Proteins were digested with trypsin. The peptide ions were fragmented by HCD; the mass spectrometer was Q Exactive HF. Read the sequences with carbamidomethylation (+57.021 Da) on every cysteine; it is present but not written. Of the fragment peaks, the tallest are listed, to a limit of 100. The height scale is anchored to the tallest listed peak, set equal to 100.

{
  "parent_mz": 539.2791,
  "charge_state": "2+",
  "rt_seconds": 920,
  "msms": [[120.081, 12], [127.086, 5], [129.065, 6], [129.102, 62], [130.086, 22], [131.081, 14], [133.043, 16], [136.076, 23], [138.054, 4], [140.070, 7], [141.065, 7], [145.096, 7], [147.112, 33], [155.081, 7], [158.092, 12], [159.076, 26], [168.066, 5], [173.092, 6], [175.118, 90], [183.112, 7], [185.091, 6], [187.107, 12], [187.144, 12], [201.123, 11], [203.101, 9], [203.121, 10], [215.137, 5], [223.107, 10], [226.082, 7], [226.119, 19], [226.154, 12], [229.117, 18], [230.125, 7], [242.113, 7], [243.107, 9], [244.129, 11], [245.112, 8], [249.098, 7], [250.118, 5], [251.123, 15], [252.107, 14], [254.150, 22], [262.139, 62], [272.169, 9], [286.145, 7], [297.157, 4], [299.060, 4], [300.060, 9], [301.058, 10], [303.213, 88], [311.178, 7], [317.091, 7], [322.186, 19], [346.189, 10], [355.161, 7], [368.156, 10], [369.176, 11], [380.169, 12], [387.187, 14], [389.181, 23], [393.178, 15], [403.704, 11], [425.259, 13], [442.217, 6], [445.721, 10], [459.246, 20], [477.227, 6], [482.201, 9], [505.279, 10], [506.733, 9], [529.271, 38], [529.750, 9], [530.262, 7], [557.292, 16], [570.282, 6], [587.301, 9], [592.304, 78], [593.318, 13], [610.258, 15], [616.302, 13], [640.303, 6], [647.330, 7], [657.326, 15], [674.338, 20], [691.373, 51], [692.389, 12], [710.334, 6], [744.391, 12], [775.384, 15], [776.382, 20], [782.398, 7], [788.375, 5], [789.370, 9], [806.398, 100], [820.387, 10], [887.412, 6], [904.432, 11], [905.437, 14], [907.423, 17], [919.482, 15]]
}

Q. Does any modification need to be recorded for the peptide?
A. No, there is none to report.

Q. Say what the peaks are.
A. y1 +R at 175.118 | y2 +K at 303.213 | y5 +SSD at 592.304 | y6 +V at 691.373 | y6^2 at 346.189 | y7 +D at 806.398 | y7^2 at 403.704 | y8 +I at 919.482 | b2 +GT at 159.076 | b4 +ID at 387.187 | y1-17 at 158.092 | y7-17 at 789.370 | b2-18 at 141.065 | b3-18 at 254.150 | b4-18 at 369.176 | a2 at 131.081

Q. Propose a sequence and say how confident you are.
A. GTIDVSSDKR
Conf.: very high
Runners-up: none found
Likely co-fragmented peptide: TEHNQVETSQHFR, charge 3, m/z 538.25; its peaks: y2 at 322.186 | b3 at 368.156 | y3 at 459.246 | b4 at 482.201 | y4 at 587.301 | b5 at 610.258 | y5 at 674.338 | y6 at 775.384